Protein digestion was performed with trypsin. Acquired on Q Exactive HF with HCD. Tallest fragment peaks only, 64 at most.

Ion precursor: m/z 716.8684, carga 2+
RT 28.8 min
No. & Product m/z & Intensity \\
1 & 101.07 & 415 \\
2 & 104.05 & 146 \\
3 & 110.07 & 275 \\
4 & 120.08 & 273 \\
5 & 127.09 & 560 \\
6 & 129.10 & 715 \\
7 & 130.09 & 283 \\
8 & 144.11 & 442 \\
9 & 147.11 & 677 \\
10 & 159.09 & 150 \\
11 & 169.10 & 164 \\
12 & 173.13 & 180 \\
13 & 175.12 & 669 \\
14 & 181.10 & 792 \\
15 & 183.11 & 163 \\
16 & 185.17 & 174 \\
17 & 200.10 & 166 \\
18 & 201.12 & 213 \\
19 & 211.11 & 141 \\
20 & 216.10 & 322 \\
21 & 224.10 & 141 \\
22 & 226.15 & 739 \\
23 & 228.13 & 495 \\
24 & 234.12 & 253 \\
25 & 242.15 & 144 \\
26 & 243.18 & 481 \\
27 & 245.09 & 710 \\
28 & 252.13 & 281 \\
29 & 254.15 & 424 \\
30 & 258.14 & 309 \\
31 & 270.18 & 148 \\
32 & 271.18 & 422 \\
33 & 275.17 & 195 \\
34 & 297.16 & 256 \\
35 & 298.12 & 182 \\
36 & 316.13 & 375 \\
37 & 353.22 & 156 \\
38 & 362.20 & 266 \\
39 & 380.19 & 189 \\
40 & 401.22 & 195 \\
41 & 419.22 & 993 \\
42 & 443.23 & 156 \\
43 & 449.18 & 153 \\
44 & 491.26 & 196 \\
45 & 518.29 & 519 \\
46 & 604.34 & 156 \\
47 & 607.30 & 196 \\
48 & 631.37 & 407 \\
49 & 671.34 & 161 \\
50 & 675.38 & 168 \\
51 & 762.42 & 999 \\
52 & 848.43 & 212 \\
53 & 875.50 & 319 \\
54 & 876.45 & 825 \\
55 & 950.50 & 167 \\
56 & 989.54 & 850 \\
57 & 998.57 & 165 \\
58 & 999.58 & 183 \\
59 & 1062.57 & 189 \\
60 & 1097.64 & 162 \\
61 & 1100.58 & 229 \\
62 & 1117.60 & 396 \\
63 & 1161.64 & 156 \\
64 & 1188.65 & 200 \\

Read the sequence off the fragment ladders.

The precursor, m/z 716.8684 with charge state 2+, has neutral mass 1431.722 Da.

The y series goes from the C-terminus, and its starting value is water plus a proton (19.018):
y1 147.11: +128.09 = K
y2 275.17: +128.06 = Q
y3 362.20: +87.03 = S
y4 419.22: +57.02 = G
y5 518.29: +99.07 = V
y6 631.37: +113.08 = L/I
y7 762.42: +131.05 = M
y8 875.50: +113.08 = L/I
y9 989.54: +114.04 = N
y10 1117.60: +128.06 = Q
Step from the last y ion to MH+: 315.13 = a mass that would fit E + W

From the N-terminus, the b series, with one proton (1.007) as its origin:
b2 245.09: +244.08 = a mass that would fit D + E, or M(+15.99) + P
b3 316.13: +71.04 = A

Putting the steps together: [244.08]AQNLMLVGSQK. This is not a full sequence. Mass does not tell L from I, so L stands for either.

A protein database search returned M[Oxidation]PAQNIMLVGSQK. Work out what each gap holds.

M[Oxidation]P accounts for the 244.08 gap (calc. 244.088).
Whole peptide: calculated 1431.721 Da, measured 1431.722.

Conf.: very strong, 99%
Fragment ions: 762.42 = y7; 419.22 = y4; 989.54 = y9; 181.10 = b2-CH4SO; 129.10 = y1-H2O; 245.09 = b2; 147.11 = y1; 518.29 = y5; 101.07 = imm. Q; 631.37 = y6; 1117.60 = y10; 316.13 = b3; 875.50 = y8; 258.14 = y2-NH3; 130.09 = y1-NH3; 252.13 = b3-CH4SO; 362.20 = y3; 297.16 = internal-PAQ; 1100.58 = y10-NH3; 275.17 = y2; 401.22 = y4-H2O; 380.19 = b4-CH4SO; 298.12 = b3-H2O; 270.18 = internal-LVG; 104.05 = imm. M